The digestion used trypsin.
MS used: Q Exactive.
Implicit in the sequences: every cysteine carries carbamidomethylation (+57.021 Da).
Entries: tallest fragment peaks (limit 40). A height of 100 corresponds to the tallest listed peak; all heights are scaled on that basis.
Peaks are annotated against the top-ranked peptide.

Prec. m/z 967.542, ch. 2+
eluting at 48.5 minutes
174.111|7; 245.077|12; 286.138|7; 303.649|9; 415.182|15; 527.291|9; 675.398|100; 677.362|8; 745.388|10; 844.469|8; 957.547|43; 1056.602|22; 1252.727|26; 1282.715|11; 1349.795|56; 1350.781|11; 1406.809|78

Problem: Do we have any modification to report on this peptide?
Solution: No modification to report.

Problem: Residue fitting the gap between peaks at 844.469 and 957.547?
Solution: The match is leucine or isoleucine (L/I): gap 113.078, residue mass 113.084.

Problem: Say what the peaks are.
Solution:
745.39	y7
844.47	y8
957.55	y9
1056.60	y10
1252.73	y12
1349.80	y13
675.40	y13^2
1406.81	y14
286.14	b3
415.18	b4
245.08	DE internal

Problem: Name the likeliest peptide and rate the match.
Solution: {"VADELGPPVVLVNNAGITR": "99%"}